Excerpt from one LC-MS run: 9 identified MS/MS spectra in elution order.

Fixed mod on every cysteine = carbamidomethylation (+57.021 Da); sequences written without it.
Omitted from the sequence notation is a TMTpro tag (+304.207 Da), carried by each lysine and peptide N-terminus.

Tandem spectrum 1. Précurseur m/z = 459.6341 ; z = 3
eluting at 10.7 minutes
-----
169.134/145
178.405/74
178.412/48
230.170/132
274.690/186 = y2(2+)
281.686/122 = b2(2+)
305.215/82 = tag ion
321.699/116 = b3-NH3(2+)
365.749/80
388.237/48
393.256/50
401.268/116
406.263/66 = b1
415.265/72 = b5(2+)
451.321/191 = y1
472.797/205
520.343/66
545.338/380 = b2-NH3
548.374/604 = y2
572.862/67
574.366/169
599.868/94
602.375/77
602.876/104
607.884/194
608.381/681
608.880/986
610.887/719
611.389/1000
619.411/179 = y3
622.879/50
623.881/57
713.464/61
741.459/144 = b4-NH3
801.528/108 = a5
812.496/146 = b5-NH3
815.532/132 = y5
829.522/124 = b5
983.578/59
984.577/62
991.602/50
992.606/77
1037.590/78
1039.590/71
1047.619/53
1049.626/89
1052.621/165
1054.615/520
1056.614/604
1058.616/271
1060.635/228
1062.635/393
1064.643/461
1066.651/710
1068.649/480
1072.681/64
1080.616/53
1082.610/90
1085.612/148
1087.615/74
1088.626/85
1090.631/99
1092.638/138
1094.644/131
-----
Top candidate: TRPVAPK
Confidence in the match: 0.99
Next best: none

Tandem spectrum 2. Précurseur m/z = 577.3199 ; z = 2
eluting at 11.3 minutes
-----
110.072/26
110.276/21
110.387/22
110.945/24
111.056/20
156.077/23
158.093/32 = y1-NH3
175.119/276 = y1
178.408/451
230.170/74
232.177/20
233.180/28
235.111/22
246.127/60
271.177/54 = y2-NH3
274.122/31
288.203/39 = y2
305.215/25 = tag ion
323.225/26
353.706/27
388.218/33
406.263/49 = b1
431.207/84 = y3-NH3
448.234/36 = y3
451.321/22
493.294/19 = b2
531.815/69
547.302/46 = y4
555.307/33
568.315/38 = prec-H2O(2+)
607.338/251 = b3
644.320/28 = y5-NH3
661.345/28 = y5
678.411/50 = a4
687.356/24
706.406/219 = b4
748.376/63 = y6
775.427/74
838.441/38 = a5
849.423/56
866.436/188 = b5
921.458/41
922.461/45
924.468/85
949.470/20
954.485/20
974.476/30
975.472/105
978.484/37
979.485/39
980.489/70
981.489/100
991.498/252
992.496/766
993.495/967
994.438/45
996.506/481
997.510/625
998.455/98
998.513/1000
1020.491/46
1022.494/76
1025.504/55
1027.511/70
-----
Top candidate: TSNVCIR
Confidence in the match: 0.99
Next best: none

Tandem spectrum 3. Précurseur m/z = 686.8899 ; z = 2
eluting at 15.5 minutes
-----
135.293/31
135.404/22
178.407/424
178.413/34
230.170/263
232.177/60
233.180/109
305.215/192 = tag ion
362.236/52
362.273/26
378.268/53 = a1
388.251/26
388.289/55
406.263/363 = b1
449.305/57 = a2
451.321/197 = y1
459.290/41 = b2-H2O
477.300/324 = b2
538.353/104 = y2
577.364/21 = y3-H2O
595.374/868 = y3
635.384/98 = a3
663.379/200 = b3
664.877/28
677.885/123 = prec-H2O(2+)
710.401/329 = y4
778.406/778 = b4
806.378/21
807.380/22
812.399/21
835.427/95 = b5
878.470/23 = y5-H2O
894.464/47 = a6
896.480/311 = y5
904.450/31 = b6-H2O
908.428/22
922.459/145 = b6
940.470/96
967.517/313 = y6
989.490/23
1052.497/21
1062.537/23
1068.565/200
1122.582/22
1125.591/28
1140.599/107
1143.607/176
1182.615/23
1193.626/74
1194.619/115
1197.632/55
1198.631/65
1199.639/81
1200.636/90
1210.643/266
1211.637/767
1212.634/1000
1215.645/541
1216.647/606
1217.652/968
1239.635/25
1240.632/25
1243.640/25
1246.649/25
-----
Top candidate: TAWDGSK
Confidence in the match: 0.99
Next best: none

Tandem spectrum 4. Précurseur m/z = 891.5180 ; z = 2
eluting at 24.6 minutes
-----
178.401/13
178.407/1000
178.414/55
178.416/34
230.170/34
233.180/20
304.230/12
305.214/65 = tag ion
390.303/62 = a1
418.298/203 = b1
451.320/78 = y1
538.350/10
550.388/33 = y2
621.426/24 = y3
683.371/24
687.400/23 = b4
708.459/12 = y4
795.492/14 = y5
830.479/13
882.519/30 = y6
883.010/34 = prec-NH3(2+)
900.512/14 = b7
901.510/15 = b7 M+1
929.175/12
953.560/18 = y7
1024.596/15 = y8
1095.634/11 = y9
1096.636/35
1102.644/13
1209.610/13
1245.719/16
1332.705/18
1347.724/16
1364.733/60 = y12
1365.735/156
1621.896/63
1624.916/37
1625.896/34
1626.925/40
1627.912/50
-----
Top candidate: LPGDAAASSSAVK
Confidence in the match: 0.99
Next best: none

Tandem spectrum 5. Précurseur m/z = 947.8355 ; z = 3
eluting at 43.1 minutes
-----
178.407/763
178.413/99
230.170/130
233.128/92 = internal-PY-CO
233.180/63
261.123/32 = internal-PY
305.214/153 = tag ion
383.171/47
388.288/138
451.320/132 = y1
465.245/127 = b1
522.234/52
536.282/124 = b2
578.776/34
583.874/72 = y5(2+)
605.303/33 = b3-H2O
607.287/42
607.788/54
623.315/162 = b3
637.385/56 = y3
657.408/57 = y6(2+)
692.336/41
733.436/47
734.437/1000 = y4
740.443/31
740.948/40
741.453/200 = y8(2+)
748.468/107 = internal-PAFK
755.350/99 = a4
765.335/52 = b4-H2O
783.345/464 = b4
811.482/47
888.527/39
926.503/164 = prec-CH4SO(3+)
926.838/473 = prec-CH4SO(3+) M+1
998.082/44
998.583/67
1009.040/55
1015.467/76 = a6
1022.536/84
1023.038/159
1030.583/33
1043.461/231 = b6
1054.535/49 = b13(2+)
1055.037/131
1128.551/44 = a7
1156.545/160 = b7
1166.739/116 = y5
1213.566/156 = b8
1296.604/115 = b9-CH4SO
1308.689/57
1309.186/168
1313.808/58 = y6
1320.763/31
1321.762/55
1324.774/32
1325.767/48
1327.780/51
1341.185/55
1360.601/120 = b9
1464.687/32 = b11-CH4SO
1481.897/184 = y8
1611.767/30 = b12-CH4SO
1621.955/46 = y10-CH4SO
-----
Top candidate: CASCPYLGM[+15.9949]PAFKPGEK
Confidence in the match: 0.99
Next best: none

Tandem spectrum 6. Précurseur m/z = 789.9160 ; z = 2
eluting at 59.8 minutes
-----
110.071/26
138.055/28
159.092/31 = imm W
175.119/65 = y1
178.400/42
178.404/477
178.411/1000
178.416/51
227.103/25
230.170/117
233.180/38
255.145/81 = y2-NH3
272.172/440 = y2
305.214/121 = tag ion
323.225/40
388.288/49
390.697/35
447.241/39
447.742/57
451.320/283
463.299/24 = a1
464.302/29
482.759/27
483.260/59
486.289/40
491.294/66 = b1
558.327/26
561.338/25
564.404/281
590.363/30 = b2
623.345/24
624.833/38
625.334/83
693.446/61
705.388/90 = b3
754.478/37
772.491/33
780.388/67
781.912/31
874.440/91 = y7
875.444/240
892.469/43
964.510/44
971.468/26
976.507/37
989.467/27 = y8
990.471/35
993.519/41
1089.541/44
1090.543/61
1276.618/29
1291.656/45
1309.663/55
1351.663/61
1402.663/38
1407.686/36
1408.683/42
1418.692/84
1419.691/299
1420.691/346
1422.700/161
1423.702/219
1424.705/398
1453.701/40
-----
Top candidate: WVDWTVSEPR
Confidence in the match: 0.90
Next best: none

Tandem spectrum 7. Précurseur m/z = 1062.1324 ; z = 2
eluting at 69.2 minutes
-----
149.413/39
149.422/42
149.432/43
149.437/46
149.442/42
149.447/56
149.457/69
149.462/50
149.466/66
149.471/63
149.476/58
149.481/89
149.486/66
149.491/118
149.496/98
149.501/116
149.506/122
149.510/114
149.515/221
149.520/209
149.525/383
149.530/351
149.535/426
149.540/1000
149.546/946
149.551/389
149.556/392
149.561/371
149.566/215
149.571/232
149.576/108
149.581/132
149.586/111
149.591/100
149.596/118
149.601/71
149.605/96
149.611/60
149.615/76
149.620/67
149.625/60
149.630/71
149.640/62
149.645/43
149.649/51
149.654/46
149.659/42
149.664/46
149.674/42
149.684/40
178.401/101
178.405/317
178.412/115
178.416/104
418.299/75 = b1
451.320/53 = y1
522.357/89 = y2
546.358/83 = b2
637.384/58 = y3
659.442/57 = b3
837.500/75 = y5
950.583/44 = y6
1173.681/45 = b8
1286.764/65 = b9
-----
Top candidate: IQIGQETVITVDAK
Confidence in the match: 0.90
Next best: none

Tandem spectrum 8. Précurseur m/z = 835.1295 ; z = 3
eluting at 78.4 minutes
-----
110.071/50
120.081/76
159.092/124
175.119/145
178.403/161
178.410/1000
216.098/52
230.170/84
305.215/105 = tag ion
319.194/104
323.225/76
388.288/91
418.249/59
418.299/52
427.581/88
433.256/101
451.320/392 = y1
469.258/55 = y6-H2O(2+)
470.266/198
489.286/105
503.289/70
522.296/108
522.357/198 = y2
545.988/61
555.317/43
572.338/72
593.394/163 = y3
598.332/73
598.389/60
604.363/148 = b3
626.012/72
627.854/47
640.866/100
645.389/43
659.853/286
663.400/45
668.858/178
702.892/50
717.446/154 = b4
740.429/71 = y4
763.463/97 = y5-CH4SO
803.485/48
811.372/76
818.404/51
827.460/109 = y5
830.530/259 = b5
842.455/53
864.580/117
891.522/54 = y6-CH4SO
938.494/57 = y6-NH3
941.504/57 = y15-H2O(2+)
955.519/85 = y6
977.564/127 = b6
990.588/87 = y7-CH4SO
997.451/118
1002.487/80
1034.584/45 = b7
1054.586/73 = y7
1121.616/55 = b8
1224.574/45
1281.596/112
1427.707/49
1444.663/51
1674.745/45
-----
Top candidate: ALDLLM[+15.9949]GSNTIVQSM[+15.9949]AAK
Confidence in the match: 0.99
Next best: none

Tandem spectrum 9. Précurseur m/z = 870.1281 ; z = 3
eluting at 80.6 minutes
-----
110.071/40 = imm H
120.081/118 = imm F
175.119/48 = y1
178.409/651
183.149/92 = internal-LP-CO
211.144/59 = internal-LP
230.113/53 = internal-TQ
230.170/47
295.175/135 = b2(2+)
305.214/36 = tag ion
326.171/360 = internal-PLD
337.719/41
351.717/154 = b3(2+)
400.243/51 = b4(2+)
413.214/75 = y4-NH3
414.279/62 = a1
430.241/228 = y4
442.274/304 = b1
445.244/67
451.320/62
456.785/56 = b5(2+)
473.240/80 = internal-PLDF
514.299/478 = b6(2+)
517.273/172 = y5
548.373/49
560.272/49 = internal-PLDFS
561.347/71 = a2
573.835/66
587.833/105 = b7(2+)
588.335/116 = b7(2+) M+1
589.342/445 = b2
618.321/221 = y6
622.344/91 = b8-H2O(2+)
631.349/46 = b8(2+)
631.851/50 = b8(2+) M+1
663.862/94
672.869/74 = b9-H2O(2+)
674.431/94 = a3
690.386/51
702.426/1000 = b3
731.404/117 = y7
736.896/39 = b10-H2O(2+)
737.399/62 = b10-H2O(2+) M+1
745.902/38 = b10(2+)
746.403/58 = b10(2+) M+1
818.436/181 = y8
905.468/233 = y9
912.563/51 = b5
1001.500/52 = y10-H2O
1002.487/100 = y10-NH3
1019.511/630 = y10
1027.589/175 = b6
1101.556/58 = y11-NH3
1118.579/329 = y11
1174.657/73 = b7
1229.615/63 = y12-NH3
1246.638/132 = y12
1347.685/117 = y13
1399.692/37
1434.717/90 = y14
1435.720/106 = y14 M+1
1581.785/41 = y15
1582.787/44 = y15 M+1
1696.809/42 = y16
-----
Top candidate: HFLPLDFSTQVNSSLTSPTGR
Confidence in the match: 0.99
Next best: none

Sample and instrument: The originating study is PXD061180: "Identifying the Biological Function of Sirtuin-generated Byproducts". Species: Homo sapiens. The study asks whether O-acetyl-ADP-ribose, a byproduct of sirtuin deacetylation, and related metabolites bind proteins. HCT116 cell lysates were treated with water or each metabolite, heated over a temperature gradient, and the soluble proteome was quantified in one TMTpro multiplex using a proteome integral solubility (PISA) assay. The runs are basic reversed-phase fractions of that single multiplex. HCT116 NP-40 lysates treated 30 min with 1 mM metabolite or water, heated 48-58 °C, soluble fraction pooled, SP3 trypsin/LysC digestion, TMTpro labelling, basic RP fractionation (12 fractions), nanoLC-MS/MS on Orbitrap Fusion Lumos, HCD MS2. Sample details: strain: HCT116; material: cell lysate; extract: soluble fraction after 48-58 °C heat gradient; multiplexed treatments: water control, O-acetyl-ADP-ribose, ADP-ribose, nicotinamide, NAD, AMP (1 mM each). Digestion protease: trypsin. Recorded with HCD fragmentation (instrument: Orbitrap Fusion Lumos).